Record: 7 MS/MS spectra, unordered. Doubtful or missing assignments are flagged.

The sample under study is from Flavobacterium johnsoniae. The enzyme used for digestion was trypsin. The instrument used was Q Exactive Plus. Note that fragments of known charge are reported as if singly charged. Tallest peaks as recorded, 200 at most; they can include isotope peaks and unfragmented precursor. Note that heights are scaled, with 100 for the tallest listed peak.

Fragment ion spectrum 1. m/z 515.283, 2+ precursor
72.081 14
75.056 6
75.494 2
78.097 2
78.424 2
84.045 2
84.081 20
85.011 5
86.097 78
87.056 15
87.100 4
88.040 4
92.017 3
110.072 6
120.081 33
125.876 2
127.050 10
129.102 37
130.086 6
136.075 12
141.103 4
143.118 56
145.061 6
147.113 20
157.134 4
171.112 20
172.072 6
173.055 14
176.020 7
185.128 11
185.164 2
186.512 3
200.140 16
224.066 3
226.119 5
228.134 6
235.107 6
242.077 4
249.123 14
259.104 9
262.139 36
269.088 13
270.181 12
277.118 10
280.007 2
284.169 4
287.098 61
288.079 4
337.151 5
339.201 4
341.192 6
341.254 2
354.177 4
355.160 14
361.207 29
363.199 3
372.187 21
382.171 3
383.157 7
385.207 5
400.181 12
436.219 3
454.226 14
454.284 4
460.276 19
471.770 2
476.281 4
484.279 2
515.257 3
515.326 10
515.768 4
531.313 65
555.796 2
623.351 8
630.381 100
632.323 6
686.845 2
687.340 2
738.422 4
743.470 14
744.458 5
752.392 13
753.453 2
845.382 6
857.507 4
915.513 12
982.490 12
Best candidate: N(+0.98)GNIVAVVDK, good
Mods: deamidation on N1
Formula: C44H76N12O16
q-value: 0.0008
Fragment assignments: [(630.381, "y6"), (86.097, "immonium L/I"), (531.313, "y5"), (287.098, "b3"), (143.118, "int VA-CO"), (129.102, "y1-H2O"), (262.139, "y2"), (361.207, "y3"), (372.187, "a4"), (147.113, "y1"), (84.081, "immonium K-NH3"), (171.112, "int VA"), (460.276, "y4"), (200.140, "int NI-CO"), (87.056, "immonium N"), (743.470, "y7"), (72.081, "immonium V"), (173.055, "b2"), (269.088, "b3-H2O"), (270.181, "int VAV"), (400.181, "b4"), (259.104, "a3"), (383.157, "b4-NH3"), (172.072, "int GN"), (145.061, "a2"), (228.134, "int NI"), (130.086, "y1-NH3"), (385.207, "int AVVD"), (87.100, "immonium L/I+i"), (857.507, "y8"), (88.040, "a1"), (382.171, "b4-H2O")]

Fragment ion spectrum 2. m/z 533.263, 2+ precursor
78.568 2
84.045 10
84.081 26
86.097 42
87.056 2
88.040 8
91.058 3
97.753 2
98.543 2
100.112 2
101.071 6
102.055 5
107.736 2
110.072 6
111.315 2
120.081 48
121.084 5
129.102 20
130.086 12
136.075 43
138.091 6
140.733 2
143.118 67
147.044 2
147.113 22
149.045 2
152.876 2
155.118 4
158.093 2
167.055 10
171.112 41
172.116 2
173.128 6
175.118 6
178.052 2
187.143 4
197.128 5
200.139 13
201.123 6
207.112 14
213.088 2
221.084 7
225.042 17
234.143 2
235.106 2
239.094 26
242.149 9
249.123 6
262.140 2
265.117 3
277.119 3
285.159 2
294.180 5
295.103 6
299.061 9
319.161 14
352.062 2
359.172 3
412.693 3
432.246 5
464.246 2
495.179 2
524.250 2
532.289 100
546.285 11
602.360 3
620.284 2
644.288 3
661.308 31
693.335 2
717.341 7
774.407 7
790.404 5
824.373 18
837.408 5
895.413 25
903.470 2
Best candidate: GLAYN(+0.98)NIGDK, good
Mods: deamidation on N5
Formula: C46H72N12O17
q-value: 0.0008
Fragment assignments: [(143.118, "a2"), (136.075, "immonium Y"), (86.097, "immonium L/I"), (171.112, "b2"), (661.308, "y6"), (84.081, "immonium K-NH3"), (895.413, "y8"), (147.113, "y1"), (129.102, "y1-H2O"), (824.373, "y7"), (207.112, "int AY-CO"), (319.161, "y3"), (130.086, "y1-NH3"), (546.285, "y5"), (242.149, "b3"), (88.040, "immonium D"), (432.246, "y4"), (412.693, "y7^2"), (644.288, "y6-NH3"), (172.116, "b2+i"), (524.250, "parent-H2O^2"), (262.140, "y2"), (235.106, "int AY"), (87.056, "immonium N")]

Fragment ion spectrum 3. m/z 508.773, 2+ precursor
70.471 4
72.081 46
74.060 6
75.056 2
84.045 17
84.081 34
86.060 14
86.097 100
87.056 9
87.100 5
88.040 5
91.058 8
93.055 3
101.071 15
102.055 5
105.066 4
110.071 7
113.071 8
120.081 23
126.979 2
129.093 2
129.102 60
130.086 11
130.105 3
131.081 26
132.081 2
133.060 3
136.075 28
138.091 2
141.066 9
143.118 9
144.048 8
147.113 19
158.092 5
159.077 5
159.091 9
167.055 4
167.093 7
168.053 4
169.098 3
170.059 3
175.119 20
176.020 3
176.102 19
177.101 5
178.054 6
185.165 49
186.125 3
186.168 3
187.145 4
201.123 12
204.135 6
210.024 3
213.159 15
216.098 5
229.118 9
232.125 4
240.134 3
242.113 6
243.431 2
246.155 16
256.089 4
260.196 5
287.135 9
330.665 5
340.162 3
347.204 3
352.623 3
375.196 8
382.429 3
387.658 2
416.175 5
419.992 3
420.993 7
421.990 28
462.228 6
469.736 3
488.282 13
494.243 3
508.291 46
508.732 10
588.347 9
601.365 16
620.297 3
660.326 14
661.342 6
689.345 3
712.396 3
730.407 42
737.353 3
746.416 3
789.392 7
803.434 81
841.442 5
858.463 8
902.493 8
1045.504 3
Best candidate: (+57.02)-TQELIEAR, good
Mods: carbamidomethylation on the N-terminus
Formula: C42H73N13O16
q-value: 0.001
Fragment assignments: [(86.097, "immonium L/I"), (730.407, "y6"), (131.081, "a1"), (175.119, "y1"), (84.045, "immonium E-H2O"), (246.155, "y2"), (601.365, "y5"), (101.071, "immonium Q"), (488.282, "y4"), (287.135, "b2"), (858.463, "y7"), (375.196, "y3"), (74.060, "immonium T"), (159.077, "b1"), (87.100, "immonium L/I+i"), (158.092, "y1-NH3"), (102.055, "immonium E"), (416.175, "b3"), (841.442, "y7-NH3"), (712.396, "y6-H2O")]

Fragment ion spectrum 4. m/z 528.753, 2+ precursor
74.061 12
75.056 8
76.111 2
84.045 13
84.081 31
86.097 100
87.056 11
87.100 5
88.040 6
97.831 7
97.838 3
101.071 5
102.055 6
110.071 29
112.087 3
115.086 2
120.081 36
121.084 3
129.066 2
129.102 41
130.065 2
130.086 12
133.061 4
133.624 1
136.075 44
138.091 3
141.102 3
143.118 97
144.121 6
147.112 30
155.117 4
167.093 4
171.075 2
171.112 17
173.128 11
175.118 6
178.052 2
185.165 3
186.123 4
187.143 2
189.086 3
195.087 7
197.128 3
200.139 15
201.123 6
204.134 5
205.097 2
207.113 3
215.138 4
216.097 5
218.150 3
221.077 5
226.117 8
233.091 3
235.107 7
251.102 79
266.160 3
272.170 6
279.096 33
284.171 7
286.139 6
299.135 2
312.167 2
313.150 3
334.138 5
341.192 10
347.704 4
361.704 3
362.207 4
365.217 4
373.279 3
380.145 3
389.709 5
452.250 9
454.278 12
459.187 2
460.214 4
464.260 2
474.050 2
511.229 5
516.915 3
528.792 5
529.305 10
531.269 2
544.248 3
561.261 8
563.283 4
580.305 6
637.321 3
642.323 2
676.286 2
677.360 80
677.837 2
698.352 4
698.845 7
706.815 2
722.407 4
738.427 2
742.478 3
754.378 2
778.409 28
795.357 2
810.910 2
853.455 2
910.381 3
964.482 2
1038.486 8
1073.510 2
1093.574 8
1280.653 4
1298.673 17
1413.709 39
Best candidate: N(+0.98)YTPQSFAK, firm
Mods: deamidation on N1
Formula: C48H69N11O16
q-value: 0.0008
Fragment assignments: [(677.360, "y6"), (251.102, "a2"), (136.075, "immonium Y"), (129.102, "y1-H2O"), (120.081, "immonium F"), (279.096, "b2"), (84.081, "immonium K-NH3"), (147.112, "y1"), (778.409, "y7"), (200.139, "y2-H2O"), (84.045, "immonium Q-NH3"), (74.061, "immonium T"), (130.086, "y1-NH3"), (452.250, "y4"), (88.040, "a1"), (580.305, "y5"), (201.123, "y2-NH3"), (101.071, "immonium Q"), (389.709, "y7^2"), (365.217, "y3"), (563.283, "y5-NH3"), (460.214, "int PQSF"), (380.145, "b3"), (218.150, "y2"), (313.150, "int PQS"), (121.084, "immonium F+i"), (459.187, "b4-H2O")]

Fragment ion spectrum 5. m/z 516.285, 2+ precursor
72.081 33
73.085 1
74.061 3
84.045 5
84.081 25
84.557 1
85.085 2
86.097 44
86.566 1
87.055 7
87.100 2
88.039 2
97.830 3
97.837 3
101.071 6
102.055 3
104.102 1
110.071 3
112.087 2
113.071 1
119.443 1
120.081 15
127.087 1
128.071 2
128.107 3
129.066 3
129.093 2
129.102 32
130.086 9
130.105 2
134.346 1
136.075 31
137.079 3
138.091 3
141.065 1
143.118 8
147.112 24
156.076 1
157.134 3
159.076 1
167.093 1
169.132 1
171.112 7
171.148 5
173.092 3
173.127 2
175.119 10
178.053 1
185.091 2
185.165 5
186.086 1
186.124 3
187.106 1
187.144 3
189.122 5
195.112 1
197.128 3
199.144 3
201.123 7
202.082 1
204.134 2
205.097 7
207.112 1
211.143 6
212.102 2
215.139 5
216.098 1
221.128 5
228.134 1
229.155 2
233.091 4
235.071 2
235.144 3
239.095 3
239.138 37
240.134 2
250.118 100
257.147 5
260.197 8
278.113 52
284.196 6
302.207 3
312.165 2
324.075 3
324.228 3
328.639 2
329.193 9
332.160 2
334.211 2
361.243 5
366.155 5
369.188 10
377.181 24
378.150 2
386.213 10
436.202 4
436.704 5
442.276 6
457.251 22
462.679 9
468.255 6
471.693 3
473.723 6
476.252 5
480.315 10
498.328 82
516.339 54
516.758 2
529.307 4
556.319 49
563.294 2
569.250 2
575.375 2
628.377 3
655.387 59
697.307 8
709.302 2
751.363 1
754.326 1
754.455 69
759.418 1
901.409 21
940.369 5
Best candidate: (+57.02)-GYVVVAPNR, fair
Fragment assignments: [(250.118, "a2"), (754.455, "y7"), (655.387, "y6"), (278.113, "b2"), (556.319, "y5"), (72.081, "immonium V"), (136.075, "immonium Y"), (377.181, "b3"), (457.251, "y4"), (386.213, "y3"), (369.188, "y3-NH3"), (175.119, "y1"), (143.118, "int VA-CO"), (171.112, "int VA"), (87.055, "a1"), (476.252, "b4"), (171.148, "int VV-CO"), (137.079, "immonium Y+i"), (199.144, "int VV"), (212.102, "int PN"), (112.087, "immonium R-NH3"), (73.085, "immonium V+i")]

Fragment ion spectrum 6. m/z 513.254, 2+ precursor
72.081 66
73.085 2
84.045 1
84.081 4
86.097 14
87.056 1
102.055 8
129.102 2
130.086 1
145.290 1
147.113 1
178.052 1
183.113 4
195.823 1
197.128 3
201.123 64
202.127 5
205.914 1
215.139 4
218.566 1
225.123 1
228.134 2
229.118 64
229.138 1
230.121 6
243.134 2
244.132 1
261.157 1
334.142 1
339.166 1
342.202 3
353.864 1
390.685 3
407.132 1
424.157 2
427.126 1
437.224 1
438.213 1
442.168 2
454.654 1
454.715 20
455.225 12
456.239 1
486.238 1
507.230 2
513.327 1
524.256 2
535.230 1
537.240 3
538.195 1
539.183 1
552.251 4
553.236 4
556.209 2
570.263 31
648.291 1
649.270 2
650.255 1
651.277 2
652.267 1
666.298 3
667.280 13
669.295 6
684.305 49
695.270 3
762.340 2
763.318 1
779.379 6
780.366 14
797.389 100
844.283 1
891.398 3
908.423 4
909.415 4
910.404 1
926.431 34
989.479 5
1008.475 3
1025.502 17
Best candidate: VELND(+57.02)HNK, tentative; alternatively VELNDH(+57.02)NK, speculative
Positional isomers that this scan does not fully resolve.
Fragment assignments (first sequence): [(797.389, "y6"), (72.081, "immonium V"), (201.123, "a2"), (229.118, "b2"), (684.305, "y5"), (926.431, "y7"), (570.263, "y4"), (454.715, "y7-H2O^2"), (1025.502, "parent"), (780.366, "y6-NH3"), (86.097, "immonium L/I"), (667.280, "y5-NH3"), (102.055, "immonium E"), (779.379, "y6-H2O"), (230.121, "b2+i"), (202.127, "a2+i"), (215.139, "int EL-CO"), (908.423, "y7-H2O"), (552.251, "y4-H2O"), (553.236, "y4-NH3"), (84.081, "immonium K-NH3"), (666.298, "y5-H2O"), (342.202, "b3"), (537.240, "int LND(+57.02)H"), (390.685, "y6-NH3^2"), (129.102, "y1-H2O"), (73.085, "immonium V+i"), (228.134, "int LN"), (424.157, "int ND(+57.02)H"), (243.134, "int EL"), (225.123, "int EL-H2O"), (147.113, "y1"), (87.056, "immonium N"), (84.045, "immonium E-H2O"), (334.142, "y5-NH3^2"), (261.157, "y2"), (229.138, "int LN+i"), (130.086, "y1-NH3"), (244.132, "y2-NH3")]

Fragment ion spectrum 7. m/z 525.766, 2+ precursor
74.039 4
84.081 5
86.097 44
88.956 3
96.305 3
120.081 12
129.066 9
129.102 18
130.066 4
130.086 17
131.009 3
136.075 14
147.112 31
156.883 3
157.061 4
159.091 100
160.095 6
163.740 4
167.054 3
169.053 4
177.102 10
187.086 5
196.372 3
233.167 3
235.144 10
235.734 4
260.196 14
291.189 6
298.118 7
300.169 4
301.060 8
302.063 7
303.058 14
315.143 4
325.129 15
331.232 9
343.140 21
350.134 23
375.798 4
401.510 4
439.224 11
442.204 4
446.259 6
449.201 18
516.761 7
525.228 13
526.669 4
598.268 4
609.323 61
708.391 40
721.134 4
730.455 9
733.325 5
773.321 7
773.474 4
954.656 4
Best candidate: (+27.99)-QWVYDAIK, good
Mods: formylation on the N-terminus
Formula: C50H71N11O14
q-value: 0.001
Fragment assignments: [(159.091, "immonium W"), (609.323, "y5"), (86.097, "immonium L/I"), (708.391, "y6"), (147.112, "y1"), (350.134, "int YDA"), (343.140, "b2"), (129.102, "y1-H2O"), (449.201, "int VYDA"), (130.086, "y1-NH3"), (325.129, "b2-H2O"), (136.075, "immonium Y"), (260.196, "y2"), (439.224, "y7-NH3^2"), (331.232, "y3"), (129.066, "a1"), (516.761, "parent-H2O^2"), (773.321, "b6-H2O"), (160.095, "immonium W+i"), (446.259, "y4"), (84.081, "immonium K-NH3"), (442.204, "b3"), (315.143, "a2"), (157.061, "b1")]